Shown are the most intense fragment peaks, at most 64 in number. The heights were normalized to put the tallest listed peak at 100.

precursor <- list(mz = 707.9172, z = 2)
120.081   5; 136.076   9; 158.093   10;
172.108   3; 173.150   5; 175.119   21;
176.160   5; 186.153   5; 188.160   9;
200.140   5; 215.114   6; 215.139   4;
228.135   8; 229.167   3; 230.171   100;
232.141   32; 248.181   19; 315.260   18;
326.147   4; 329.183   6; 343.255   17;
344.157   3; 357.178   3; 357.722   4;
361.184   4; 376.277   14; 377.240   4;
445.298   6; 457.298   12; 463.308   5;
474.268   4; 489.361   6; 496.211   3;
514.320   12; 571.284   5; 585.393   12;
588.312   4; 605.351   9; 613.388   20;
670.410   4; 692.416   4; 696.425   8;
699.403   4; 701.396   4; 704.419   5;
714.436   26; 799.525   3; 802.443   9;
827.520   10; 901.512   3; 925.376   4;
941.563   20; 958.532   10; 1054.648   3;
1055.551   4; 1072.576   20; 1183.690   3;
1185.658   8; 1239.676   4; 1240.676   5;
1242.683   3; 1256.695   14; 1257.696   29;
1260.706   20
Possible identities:
#1 [+229.1629]-LNGVTLNLEGR (0.99)
PTMs: a TMT 6/10/11-plex tag on the N-terminus
Intensity explained: 67%
Cleavages seen: 10 of 10
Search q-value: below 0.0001
Protein match: Contactin-associated protein 1 (Cntnap1, O54991)
Interpreted peaks: y1-NH3 (158.093); y1 (175.119); internal-LN-CO (200.140); y2-NH3 (215.114); internal-TL (215.139); internal-LN (228.135); tag ion (230.171); y2 (232.141); a1 (315.260); internal-TLN (329.183); b1 (343.255); y3-NH3 (344.157); internal-NLE (357.178); y3 (361.184); b2 (457.298); y4 (474.268); b3 (514.320); y5-NH3 (571.284); a4 (585.393); y5 (588.312); b4 (613.388); b5-H2O (696.425); precursor-NH3²⁺ (699.403); y6 (701.396); b5 (714.436); a6 (799.525); y7 (802.443); b6 (827.520); y8 (901.512); b7 (941.563); y9 (958.532); b8 (1054.648); y10-NH3 (1055.551); y10 (1072.576); b9 (1183.690)

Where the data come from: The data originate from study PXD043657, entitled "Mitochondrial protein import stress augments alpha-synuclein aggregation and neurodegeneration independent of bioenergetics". This one is from Mus musculus. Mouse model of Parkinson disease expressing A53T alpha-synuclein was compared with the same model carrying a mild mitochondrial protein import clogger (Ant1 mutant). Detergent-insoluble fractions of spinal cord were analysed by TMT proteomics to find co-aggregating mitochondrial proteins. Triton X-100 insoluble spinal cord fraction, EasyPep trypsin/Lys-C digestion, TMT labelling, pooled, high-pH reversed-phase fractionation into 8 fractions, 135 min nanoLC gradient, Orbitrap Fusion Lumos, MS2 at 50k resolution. Sample details: material: spinal cord, Triton X-100 insoluble fraction; extract: 0.5% Triton X-100 insoluble fraction. The peptides result from digestion with trypsin. Data acquired on Orbitrap Fusion Lumos.